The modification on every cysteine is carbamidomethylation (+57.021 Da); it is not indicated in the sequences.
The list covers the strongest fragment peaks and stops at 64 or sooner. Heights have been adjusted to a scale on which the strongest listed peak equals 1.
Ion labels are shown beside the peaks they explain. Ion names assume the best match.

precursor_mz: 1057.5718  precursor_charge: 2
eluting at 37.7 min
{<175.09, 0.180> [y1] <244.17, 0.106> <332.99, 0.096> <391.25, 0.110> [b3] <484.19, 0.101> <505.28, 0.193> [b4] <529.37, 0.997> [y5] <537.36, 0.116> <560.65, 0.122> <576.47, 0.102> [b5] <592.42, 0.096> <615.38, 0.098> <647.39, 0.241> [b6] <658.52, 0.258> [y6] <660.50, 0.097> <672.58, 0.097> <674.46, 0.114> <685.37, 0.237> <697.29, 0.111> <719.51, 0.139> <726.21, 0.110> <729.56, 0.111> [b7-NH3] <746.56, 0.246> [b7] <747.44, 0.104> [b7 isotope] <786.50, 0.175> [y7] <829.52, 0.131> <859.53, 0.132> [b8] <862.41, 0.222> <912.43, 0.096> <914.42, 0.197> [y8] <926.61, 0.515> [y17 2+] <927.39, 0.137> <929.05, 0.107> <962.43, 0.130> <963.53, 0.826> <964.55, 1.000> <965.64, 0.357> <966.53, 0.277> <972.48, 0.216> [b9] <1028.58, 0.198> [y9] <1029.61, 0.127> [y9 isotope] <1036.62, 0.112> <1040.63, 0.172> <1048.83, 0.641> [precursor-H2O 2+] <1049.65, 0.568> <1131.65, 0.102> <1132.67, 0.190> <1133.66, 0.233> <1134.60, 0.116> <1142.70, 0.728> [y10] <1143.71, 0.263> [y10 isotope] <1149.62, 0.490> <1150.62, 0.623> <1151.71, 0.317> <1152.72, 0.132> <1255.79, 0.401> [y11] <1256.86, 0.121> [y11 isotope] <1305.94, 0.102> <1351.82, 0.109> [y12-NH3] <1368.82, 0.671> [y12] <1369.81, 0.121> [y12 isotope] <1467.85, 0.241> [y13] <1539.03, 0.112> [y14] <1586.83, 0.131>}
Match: FDKNAAVLINNQKEPVGTR [secure]
PTMs: none
Chemical formula: C92H152N28O29
Theoretical neutral mass: 2113.1280 Da
Error: +0.5 ppm
Cleavages seen: 14 of 18
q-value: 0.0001
Precursor neutral mass: 2113.129 Da
Residues whose order the peaks leave open: F1-D2, P15-T18

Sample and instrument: Origin (species): Methylorubrum extorquens PA1. Recorded for this sample: strain: PA1; material: bacterial cells. Protein digestion was performed with trypsin. Spectra were recorded on Orbitrap Fusion using HCD fragmentation. MS2 resolution: low (0.5 m/z tolerance).